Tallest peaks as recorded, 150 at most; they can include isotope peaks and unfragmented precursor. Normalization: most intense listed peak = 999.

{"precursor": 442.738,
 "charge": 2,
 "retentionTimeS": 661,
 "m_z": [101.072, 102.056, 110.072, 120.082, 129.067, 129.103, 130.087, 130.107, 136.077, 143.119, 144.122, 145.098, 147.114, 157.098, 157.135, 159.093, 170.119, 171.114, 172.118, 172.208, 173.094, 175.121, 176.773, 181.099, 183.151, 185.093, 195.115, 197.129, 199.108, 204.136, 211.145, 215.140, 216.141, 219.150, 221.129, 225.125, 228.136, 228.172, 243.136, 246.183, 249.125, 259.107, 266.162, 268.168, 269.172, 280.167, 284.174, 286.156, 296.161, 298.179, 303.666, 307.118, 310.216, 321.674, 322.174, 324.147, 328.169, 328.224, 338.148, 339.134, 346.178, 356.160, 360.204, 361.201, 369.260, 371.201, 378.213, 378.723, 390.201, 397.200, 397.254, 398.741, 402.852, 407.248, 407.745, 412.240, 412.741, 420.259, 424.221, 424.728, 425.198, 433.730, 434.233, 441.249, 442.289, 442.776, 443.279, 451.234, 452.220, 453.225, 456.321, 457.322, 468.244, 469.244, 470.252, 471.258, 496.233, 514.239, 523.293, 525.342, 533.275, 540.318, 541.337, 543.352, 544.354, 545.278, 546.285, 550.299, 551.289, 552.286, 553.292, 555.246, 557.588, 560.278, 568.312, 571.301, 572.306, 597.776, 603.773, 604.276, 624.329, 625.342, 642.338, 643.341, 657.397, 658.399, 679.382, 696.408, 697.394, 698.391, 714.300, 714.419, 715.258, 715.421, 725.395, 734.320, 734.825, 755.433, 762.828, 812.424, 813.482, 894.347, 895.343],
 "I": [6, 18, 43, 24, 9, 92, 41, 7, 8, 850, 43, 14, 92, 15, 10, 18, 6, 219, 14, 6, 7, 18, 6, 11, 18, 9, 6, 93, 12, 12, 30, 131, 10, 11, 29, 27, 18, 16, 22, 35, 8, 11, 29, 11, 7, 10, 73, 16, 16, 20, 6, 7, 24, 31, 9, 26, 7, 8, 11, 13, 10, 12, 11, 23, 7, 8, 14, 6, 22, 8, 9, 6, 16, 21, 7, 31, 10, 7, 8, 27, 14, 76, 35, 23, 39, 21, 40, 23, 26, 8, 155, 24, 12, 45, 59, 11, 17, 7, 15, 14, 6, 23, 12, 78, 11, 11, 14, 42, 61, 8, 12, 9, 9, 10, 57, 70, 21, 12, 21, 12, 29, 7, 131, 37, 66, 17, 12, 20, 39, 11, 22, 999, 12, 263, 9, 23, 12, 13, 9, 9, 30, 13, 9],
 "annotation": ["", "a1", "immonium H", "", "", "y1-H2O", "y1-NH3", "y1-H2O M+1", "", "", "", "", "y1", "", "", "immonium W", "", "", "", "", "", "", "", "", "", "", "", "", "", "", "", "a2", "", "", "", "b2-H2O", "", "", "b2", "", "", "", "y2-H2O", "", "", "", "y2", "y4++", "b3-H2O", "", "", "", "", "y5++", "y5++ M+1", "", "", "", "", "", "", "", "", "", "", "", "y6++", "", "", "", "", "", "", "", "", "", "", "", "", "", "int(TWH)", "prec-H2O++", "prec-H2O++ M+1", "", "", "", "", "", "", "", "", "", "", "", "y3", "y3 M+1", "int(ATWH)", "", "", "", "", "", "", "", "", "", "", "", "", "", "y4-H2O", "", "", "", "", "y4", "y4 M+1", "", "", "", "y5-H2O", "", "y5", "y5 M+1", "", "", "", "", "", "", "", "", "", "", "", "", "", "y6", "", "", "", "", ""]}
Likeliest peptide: ELATWHK (prob. 0.99)
Elemental formula: C41H61N11O11; Monoisotopic mass: 883.4552 Da; Explained intensity: 21%; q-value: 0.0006; Measured neutral mass: 883.461 Da
Likely interfering peptide: AVGNSPLVK (2+), giving 171.11 -> b2, 228.14 -> b3, 246.18 -> y2, 456.32 -> y4, 543.35 -> y5, 657.40 -> y6, 714.42 -> y7

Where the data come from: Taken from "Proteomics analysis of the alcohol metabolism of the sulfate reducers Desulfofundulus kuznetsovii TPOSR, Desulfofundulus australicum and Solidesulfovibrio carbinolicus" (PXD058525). Recorded for this sample: material: cells; genotype: wild type; treatment: electron donor: ethanol; dose: 20 mM; medium: sulfate basal medium with cobalt and vitamin B12; time: mid-exponential phase. The proteins underwent trypsin digestion. Instrument and fragmentation method: Orbitrap Exploris 480, HCD.